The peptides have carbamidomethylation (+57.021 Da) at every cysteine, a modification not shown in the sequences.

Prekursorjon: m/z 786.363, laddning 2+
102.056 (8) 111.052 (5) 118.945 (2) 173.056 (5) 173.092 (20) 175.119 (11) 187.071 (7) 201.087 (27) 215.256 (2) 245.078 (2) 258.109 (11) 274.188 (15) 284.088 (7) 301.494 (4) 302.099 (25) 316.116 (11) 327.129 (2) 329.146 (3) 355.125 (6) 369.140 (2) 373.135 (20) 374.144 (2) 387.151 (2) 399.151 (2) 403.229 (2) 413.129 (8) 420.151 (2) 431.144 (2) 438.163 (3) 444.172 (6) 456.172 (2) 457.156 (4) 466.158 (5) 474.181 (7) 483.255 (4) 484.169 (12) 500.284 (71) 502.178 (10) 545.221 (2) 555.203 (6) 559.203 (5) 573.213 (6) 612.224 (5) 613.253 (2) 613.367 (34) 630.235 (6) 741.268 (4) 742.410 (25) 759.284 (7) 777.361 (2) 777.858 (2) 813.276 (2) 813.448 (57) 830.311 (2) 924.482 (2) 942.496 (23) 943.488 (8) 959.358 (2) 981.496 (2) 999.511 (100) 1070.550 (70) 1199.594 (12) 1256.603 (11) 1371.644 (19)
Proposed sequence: AEDGEAGEAELPEVR [very strong, 99%]
Elemental formula: C64H102N18O28
Theoretical neutral mass: 1570.7111 Da
Matched intensity: 91%
Cleavages seen: 13 of 14
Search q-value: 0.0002
Observed mass: 1570.711 Da
Stretches of unproven order: A1-E2
Matched peaks:
102.056 (8)[imm. E] 111.052 (5)[?] 118.945 (2)[?] 173.056 (5)[internal DG] 173.092 (20)[a2] 175.119 (11)[y1] 187.071 (7)[internal GE] 201.087 (27)[b2] 215.256 (2)[?] 245.078 (2)[internal ED] 258.109 (11)[internal GEA] 274.188 (15)[y2] 284.088 (7)[internal EDG-H2O] 301.494 (4)[?] 302.099 (25)[internal EDG] 316.116 (11)[b3] 327.129 (2)[?] 329.146 (3)[internal AGEA] 355.125 (6)[b4-H2O] 369.140 (2)[?] 373.135 (20)[b4] 374.144 (2)[?] 387.151 (2)[internal EAGE] 399.151 (2)[?] 403.229 (2)[y3] 413.129 (8)[?] 420.151 (2)[?] 431.144 (2)[internal EDGE] 438.163 (3)[?] 444.172 (6)[?] 456.172 (2)[?] 457.156 (4)[?] 466.158 (5)[?] 474.181 (7)[a5] 483.255 (4)[y4-NH3] 484.169 (12)[b5-H2O] 500.284 (71)[y4] 502.178 (10)[b5] 545.221 (2)[a6] 555.203 (6)[b6-H2O] 559.203 (5)[?] 573.213 (6)[b6] 612.224 (5)[b7-H2O] 613.253 (2)[?] 613.367 (34)[y5] 630.235 (6)[b7] 741.268 (4)[b8-H2O] 742.410 (25)[y6] 759.284 (7)[b8] 777.361 (2)[p-H2O^2+] 777.858 (2)[p-NH3^2+] 813.276 (2)[?] 813.448 (57)[y7] 830.311 (2)[b9] 924.482 (2)[y8-H2O] 942.496 (23)[y8] 943.488 (8)[?] 959.358 (2)[b10] 981.496 (2)[y9-H2O] 999.511 (100)[y9] 1070.550 (70)[y10] 1199.594 (12)[y11] 1256.603 (11)[y12] 1371.644 (19)[y13]

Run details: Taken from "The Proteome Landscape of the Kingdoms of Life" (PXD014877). The sample: organism: Gallus gallus; fraction: high-pH fraction 7. Digestion was done with trypsin. Mass spectrometer Q Exactive, fragmentation HCD.